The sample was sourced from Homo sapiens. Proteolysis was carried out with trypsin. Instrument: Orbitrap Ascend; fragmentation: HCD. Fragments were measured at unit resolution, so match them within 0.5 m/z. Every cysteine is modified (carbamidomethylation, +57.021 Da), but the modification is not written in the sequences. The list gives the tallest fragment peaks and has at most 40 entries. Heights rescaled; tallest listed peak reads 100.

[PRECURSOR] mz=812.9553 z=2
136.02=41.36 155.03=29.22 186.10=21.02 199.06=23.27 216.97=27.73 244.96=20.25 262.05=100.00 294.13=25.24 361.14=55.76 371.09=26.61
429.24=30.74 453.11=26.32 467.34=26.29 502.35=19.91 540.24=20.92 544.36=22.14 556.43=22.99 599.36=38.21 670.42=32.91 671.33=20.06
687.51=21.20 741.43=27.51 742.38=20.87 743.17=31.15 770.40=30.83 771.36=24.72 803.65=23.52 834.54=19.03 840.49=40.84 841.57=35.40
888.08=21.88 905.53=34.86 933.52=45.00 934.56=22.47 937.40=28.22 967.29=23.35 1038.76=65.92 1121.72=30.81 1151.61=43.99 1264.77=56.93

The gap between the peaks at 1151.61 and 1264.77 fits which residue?
It works out to 113.16, which fits leucine or isoleucine (L/I) (residue mass 113.08).

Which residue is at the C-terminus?
Lysine (K).

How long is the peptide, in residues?
It contains 13 residues.

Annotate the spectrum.
mz,ion
155.03,y1
544.36,y4
937.40,y7
1151.61,y9
1264.77,y10
262.05,b2
361.14,b3
244.96,b2-NH3
670.42,b6-H2O
136.02,imm. Y

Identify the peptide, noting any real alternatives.
FNVLLTTYEYIIK(+8), secure

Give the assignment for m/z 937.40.
Ion: y7. m/z: 937.40. Corresponds to the last 7 residues (TYEYIIK), charge 1+.